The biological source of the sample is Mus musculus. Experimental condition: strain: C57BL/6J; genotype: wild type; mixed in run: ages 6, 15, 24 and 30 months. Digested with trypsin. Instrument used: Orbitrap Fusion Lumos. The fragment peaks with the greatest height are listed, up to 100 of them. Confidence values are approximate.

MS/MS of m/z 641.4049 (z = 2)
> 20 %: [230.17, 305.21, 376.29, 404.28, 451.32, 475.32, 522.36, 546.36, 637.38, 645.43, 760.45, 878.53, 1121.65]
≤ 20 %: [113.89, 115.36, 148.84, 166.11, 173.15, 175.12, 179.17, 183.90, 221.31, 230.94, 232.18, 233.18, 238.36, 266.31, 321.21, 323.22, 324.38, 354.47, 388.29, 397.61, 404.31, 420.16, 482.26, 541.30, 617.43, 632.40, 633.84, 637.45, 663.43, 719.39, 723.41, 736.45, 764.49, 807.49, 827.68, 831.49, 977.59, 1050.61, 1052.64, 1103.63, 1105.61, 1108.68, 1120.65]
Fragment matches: 305.21 -> cleaved tag | 376.29 -> a1 | 404.28 -> b1 | 451.32 -> y1 | 475.32 -> b2 | 522.36 -> y2 | 546.36 -> b3 | 617.43 -> a4 | 632.40 -> precursor-H2O^2+ | 637.38 -> y3 | 645.43 -> b4 | 736.45 -> y4 | 760.45 -> b5 | 807.49 -> y5 | 831.49 -> b6 | 878.53 -> y6
Top hit: [TMTpro]-VAAVN[Deamidated]AK[TMTpro]
Confidence: 0.99
Alternative assignments: n/a
Modifications: a TMTpro tag on the N-terminus, deamidation on N5 and a TMTpro tag on K7; Calculated mass: 1280.7949 Da; Bonds covered: 6 of 6; Protein: Titin (Ttn, A2ASS6); Residues: 31206-31212; Protein's organism: Mus musculus; Residues the ladder does not order: none